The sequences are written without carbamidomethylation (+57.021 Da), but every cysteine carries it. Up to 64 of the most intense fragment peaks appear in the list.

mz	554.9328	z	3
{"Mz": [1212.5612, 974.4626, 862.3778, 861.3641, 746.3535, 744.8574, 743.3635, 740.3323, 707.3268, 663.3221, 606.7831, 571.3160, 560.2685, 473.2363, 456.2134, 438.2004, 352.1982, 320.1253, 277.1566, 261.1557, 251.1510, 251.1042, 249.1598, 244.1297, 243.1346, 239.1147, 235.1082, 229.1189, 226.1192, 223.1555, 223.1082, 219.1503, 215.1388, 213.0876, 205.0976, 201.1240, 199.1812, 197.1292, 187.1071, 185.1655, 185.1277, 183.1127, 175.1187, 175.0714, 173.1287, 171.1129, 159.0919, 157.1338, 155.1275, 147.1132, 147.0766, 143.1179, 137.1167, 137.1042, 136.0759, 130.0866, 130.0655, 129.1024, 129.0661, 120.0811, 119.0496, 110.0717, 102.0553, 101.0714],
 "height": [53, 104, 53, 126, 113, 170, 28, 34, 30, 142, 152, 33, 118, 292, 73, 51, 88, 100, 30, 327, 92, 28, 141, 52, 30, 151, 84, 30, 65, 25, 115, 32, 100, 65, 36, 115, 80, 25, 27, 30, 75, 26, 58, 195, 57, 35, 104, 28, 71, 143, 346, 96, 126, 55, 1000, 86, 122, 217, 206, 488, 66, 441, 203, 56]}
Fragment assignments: imm. H = 110.07; y1-H2O = 129.10; y1-NH3 = 130.09; imm. Y = 136.08; a2 = 147.08; y1 = 147.11; imm. W = 159.09; b2 = 175.07; internal IT-H2O = 197.13; internal LD-CO = 201.12; internal PD = 213.09; internal IT = 215.14; internal SY-CO = 223.11; internal HL-CO = 223.16; internal LD = 229.12; internal TH = 239.11; y2-NH3 = 244.13; internal YI-CO = 249.16; internal SY = 251.10; internal HL = 251.15; y2 = 261.16; internal YI = 277.16; b3-H2O = 320.13; internal ITH = 352.20; y4-NH3 = 456.21; y4 = 473.24; y5 = 560.27; y10^2 = 606.78; y11^2 = 663.32; y12^2 = 744.86; y6 = 746.35; y7 = 861.36; y8 = 974.46; y10 = 1212.56
Likeliest peptide: SSYITHLDWSPDNK (firm)
Mods: none
Elemental formula: C74H107N19O25
Monoisotopic mass: 1661.7686 Da
Bonds covered: 10 of 13
Measured neutral mass: 1661.777 Da

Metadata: organism=Homo sapiens. Experimental condition: material: formalin-fixed paraffin-embedded tumor tissue; clinical group: diffuse large B-cell lymphoma; mixed: patient tumor and super-SILAC cell line standard; extract: tryptic peptides, strong anion exchange fractionation. MS/MS fragmentation: HCD.